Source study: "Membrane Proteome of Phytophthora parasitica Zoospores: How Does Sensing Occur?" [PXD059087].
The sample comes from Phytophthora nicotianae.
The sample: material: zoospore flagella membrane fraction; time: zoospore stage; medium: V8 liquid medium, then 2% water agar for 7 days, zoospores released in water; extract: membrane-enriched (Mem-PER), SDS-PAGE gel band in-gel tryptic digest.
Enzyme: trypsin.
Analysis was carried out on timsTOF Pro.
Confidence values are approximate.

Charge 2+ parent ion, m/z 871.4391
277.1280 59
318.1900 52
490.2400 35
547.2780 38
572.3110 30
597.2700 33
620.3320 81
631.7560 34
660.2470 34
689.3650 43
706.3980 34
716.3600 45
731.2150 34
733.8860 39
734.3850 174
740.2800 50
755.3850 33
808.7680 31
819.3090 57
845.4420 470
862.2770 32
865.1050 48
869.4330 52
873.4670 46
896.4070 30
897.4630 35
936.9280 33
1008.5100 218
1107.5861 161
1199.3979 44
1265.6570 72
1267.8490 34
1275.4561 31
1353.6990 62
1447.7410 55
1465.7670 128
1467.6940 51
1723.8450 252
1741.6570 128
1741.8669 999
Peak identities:
  620.3320 y6
  845.4420 y8 +PQ
  1008.5100 y9 +Y
  1107.5861 y10 +V
  1265.6570 y12 +GT
  1465.7670 y14 +IS
  734.3850 b7
  897.4630 b8 +Y
  1447.7410 y14-H2O
  716.3600 b7-H2O
Rank 1: FEISGTVYPQGSVTEK - 0.90
PTMs: none; Elemental formula: C78H120N18O27; Bond coverage: 6 of 15; Peptide ends: one end was not made by the enzyme; Order not fixed by the main ion series: F1-E2, I3-S4, G5-T6, P9-Q10, G11-K16